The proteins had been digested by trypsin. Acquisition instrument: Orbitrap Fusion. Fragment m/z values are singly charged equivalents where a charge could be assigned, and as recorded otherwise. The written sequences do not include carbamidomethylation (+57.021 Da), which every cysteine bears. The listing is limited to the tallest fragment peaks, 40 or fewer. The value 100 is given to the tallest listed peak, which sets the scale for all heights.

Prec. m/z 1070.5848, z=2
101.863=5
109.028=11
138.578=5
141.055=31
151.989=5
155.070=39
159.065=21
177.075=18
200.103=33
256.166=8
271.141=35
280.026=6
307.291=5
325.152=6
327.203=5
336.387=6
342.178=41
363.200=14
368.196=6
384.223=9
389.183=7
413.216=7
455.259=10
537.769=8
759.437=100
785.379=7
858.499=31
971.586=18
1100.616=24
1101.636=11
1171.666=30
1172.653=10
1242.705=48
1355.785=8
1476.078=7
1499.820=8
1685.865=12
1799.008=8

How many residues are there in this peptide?
Length: 22 residues.

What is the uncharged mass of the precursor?
Result 2139.155 Da; calc: (m/z − 1.00728) × 2.

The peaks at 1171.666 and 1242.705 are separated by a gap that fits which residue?
The residue matching the gap of 71.039 is alanine (A), residue mass 71.037.

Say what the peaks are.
{"y3": 363.200, "y7": 759.437, "y8": 858.499, "y9": 971.586, "y10": 1100.616, "y11": 1171.666, "y12": 1242.705, "y13": 1355.785, "y15": 1499.820, "y18": 1799.008, "b2": 200.103, "b3": 271.141, "b4": 342.178, "b5": 455.259, "b9": 785.379, "b4-NH3": 325.152, "internal-AAI": 256.166, "internal-AAIA": 327.203, "internal-QAAI": 384.223}

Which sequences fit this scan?
AQAAIADGSLAAEIVPVTVTSR, confident

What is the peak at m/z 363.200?
The ion y3 gives the peak at m/z 363.200; it corresponds to the last 3 residues (TSR), charge 1+.